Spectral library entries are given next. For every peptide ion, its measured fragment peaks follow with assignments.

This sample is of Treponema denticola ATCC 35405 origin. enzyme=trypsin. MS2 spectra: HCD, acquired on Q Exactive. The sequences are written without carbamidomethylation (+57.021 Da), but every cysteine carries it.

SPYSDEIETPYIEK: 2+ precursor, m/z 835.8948
136.076 ... 1.00 imm. Y,
129.103 ... 0.45 y1-H2O,
649.357 ... 0.44 y5,
157.097 ... 0.43 a2,
185.092 ... 0.33 b2,
171.150 ... 0.31,
261.124 ... 0.27,
233.129 ... 0.26,
147.113 ... 0.26 y1,
159.092 ... 0.25,
226.119 ... 0.23,
258.145 ... 0.18 y2-H2O,
217.137 ... 0.18,
175.119 ... 0.18,
130.087 ... 0.17 y1-NH3,
542.208 ... 0.17,
227.103 ... 0.16,
169.134 ... 0.16,
245.132 ... 0.15,
199.145 ... 0.15,
188.071 ... 0.15,
348.157 ... 0.13 b3,
276.155 ... 0.13 y2,
294.182 ... 0.12,
389.240 ... 0.12 y3,
120.081 ... 0.12,
609.287 ... 0.12,
199.108 ... 0.12,
298.141 ... 0.11,
427.182 ... 0.11,
879.443 ... 0.11 y7,
503.251 ... 0.11 int(PYIE),
251.102 ... 0.10,
374.210 ... 0.10 int(PYI),
330.143 ... 0.10 b3-H2O,
243.134 ... 0.10,
312.181 ... 0.10,
332.108 ... 0.10 int(SDE),
463.180 ... 0.09 int(PYSD),
249.159 ... 0.09,
1323.626 ... 0.09 y11,
750.402 ... 0.08 y6,
215.138 ... 0.08,
201.124 ... 0.08,
203.066 ... 0.08,
210.086 ... 0.07,
240.135 ... 0.07,
279.098 ... 0.07,
1015.582 ... 0.07,
316.152 ... 0.07,
914.540 ... 0.07,
679.260 ... 0.07 b6,
409.210 ... 0.07,
1103.605 ... 0.06,
325.188 ... 0.06,
368.159 ... 0.06,
183.114 ... 0.06,
912.517 ... 0.06,
207.114 ... 0.06,
130.066 ... 0.05,
293.115 ... 0.05,
362.173 ... 0.05 int(TPY),
223.108 ... 0.05,
992.536 ... 0.05 y8
Reliability: 99%

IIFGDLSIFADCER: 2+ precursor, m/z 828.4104
120.081 ... 1.00 imm. F,
199.181 ... 0.86 a2,
464.193 ... 0.50 y3,
320.124 ... 0.50 int(FGD),
997.442 ... 0.45 y8,
136.076 ... 0.43,
797.325 ... 0.42 y6,
175.119 ... 0.38 y1,
227.176 ... 0.37 b2,
1429.643 ... 0.35 y12,
1110.525 ... 0.30 y9,
129.102 ... 0.29,
910.409 ... 0.22 y7,
197.129 ... 0.21,
1282.578 ... 0.21 y11,
201.124 ... 0.18 int(LS),
650.257 ... 0.16 y5,
147.113 ... 0.14,
433.209 ... 0.13 int(IFGD),
579.218 ... 0.11 y4,
405.216 ... 0.11,
233.165 ... 0.10 int(IF-CO),
159.092 ... 0.10,
169.134 ... 0.10,
205.098 ... 0.09 int(FG),
187.144 ... 0.09,
310.213 ... 0.09,
130.087 ... 0.09,
1283.559 ... 0.09,
173.129 ... 0.08 int(LS-CO),
447.167 ... 0.08 y3-NH3,
1225.558 ... 0.08 y10,
261.160 ... 0.08 int(IF),
183.149 ... 0.08,
249.161 ... 0.07,
296.197 ... 0.07,
158.092 ... 0.07 y1-NH3,
865.527 ... 0.07,
1129.630 ... 0.07,
502.230 ... 0.07,
355.162 ... 0.07,
229.119 ... 0.07 int(DL),
1200.663 ... 0.07,
286.140 ... 0.06 int(GDL),
171.113 ... 0.06,
233.129 ... 0.06,
183.114 ... 0.06 int(LS-H2O),
215.139 ... 0.06,
780.296 ... 0.06 y6-NH3,
217.135 ... 0.05,
226.119 ... 0.05,
227.103 ... 0.05,
457.255 ... 0.05,
235.105 ... 0.05,
219.113 ... 0.05 int(FA),
290.080 ... 0.05 int(CE),
143.118 ... 0.05,
759.441 ... 0.05,
211.145 ... 0.05,
858.513 ... 0.05,
957.580 ... 0.05,
342.205 ... 0.04,
334.139 ... 0.04 int(FAD),
304.161 ... 0.04 y2
Reliability: 99%

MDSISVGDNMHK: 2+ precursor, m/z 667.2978
247.075 ... 1.00 b2,
887.404 ... 0.78 y8,
316.096 ... 0.78 b3-H2O,
334.107 ... 0.77 b3,
284.172 ... 0.62 y2,
701.305 ... 0.58 y6,
173.129 ... 0.50 int(SI-CO),
266.161 ... 0.39 y2-H2O,
216.098 ... 0.34,
129.102 ... 0.32 y1-H2O,
219.080 ... 0.26 a2,
201.069 ... 0.23,
800.375 ... 0.23 y7,
529.257 ... 0.22 y4,
147.113 ... 0.21 y1,
201.124 ... 0.19 int(SI),
527.205 ... 0.17,
156.077 ... 0.17,
136.076 ... 0.17,
401.188 ... 0.16,
270.145 ... 0.16 int(SIS-H2O),
330.141 ... 0.15,
555.198 ... 0.14,
713.303 ... 0.14,
741.297 ... 0.14,
203.067 ... 0.14 int(DS),
174.059 ... 0.14,
872.414 ... 0.13,
415.213 ... 0.12 y3,
130.087 ... 0.12 y1-NH3,
269.108 ... 0.12 int(MH),
759.309 ... 0.12,
288.156 ... 0.12 int(SIS),
869.390 ... 0.12 y8-H2O,
159.113 ... 0.11 int(SV-CO),
1087.525 ... 0.10 y10,
298.141 ... 0.10,
419.196 ... 0.09,
385.173 ... 0.09,
1000.488 ... 0.09 y9,
541.263 ... 0.09,
287.095 ... 0.09,
573.209 ... 0.09,
169.097 ... 0.08 int(SV-H2O),
229.065 ... 0.08 b2-H2O,
313.115 ... 0.08,
155.118 ... 0.08,
175.119 ... 0.08,
683.292 ... 0.07 y6-H2O,
604.238 ... 0.07,
644.284 ... 0.07 y5,
204.135 ... 0.07,
723.284 ... 0.07,
654.266 ... 0.07,
199.072 ... 0.06,
248.151 ... 0.06,
684.275 ... 0.06 y6-NH3,
367.200 ... 0.06,
626.271 ... 0.06 y5-H2O,
141.103 ... 0.06,
1202.536 ... 0.05,
187.108 ... 0.05 int(SV),
171.076 ... 0.05,
126.055 ... 0.05
Reliability: 99%